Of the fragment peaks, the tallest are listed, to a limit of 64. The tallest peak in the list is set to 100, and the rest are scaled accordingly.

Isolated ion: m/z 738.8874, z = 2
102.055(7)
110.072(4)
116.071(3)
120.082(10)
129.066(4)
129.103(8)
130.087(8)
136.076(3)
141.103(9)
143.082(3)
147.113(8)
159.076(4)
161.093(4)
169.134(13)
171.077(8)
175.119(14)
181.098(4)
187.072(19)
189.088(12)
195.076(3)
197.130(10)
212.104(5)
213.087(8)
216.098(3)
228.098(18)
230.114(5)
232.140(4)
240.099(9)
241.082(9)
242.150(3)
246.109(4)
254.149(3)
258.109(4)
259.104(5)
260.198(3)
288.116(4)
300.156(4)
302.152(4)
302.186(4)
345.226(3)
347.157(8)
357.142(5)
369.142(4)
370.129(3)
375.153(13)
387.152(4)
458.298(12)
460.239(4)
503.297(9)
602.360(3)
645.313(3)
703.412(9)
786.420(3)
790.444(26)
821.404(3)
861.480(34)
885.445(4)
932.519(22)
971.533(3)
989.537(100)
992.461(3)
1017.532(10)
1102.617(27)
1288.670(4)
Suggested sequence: STGEIGAASTVSALGR - 50%; else STGEIGAASTVSAIGR - 50%
The sequence fits with Ile and with Leu.
Observed mass: 1475.760 Da
Identified fragments, taking the likeliest candidate:
immonium E 102.055
internal GA 129.066
internal AA 143.082
internal TG 159.076
a2 161.093
b2-H2O 171.077
y1 175.119
internal GE 187.072
b2 189.088
internal AAS-H2O 212.104
b3-H2O 228.098
internal AAS 230.114
y2 232.140
internal IGA 242.150
b3 246.109
internal GEI 300.156
y3 345.226
a4 347.157
b4-H2O 357.142
b4 375.153
y5 503.297
y6 602.360
y7 703.412
y8 790.444
y9 861.480
y10 932.519
y11-H2O 971.533
y11 989.537
y12 1102.617
y14 1288.670

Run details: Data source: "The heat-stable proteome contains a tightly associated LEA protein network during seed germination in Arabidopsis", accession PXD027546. Species sampled: Arabidopsis thaliana. The enzyme used for digestion was trypsin. The spectra come from Q Exactive HF, and fragmentation was by HCD.